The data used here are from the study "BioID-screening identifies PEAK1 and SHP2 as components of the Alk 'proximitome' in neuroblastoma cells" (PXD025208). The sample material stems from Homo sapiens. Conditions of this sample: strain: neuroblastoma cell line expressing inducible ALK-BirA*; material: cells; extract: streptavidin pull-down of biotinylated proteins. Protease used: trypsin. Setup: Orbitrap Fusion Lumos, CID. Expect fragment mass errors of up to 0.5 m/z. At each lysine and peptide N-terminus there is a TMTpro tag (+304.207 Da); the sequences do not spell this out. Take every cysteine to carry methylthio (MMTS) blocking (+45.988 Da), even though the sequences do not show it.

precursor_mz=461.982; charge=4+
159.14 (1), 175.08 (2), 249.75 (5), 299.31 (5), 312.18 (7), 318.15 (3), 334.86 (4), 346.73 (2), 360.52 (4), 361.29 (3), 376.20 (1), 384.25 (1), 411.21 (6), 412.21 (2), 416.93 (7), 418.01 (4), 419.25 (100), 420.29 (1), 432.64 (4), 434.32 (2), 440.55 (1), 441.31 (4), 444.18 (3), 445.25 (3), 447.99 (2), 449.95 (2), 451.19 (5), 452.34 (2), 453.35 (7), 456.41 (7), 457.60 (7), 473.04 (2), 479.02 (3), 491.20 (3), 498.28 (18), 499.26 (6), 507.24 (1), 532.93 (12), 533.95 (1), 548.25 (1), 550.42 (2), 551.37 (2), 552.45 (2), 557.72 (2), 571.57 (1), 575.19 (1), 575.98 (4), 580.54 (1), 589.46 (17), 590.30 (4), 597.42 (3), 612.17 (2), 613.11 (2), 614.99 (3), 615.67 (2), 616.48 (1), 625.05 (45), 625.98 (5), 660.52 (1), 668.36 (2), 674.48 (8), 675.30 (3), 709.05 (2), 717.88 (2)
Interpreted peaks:
312.18 y2
411.21 y3
498.28 y4
597.42 y5
668.36 y6
575.98 y10^2
532.93 b7^2
589.46 b8^2
625.05 b9^2
412.21 y3 M+1
499.26 y4 M+1
Top candidate: SSSEHCT[Dehydrated]LAVSVHR
Estimated confidence: strong, 90%
Modified residues: dehydration on T7
Molecular formula: C70[13C]7H126N22[15N]2O24S2
Monoisotopic mass: 1843.8994 Da
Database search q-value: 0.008
Taxon: Homo sapiens
Order not fixed by the main ion series: S1-E4, H5-T7, H13-R14